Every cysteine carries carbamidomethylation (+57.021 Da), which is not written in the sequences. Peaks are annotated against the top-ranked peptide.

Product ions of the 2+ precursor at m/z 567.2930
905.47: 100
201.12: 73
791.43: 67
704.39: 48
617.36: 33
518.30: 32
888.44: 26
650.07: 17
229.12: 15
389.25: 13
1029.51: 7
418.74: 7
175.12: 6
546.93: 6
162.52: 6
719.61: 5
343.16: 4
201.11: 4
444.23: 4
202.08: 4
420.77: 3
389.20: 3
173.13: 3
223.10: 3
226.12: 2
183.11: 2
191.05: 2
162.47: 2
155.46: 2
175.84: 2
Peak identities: y1 = 175.12; y3 = 389.25; y4 = 518.30; y5 = 617.36; y6 = 704.39; y7 = 791.43; y8 = 905.47; b2 = 229.12; b3 = 343.16; y8-NH3 = 888.44; y8-H2O²⁺ = 444.23; a2 = 201.12; int(NS) = 202.08
Peptide call: DLNSSVEITR (prob. 99%)
Modified residues: none
Chemical formula: C46H80N14O19
Precursor error: -0.9 ppm
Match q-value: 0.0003
Neutral mass: 1132.571 Da
Order taken from the database: D1-L2, I8-T9

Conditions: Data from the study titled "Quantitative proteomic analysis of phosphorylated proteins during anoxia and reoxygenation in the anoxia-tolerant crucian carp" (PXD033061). The sample derives from Carassius carassius. Recorded for this sample: material: brain; extract: phosphopeptides (TiO2 enrichment). Proteins were cut into peptides with trypsin. Measurements were performed with Q Exactive as the instrument.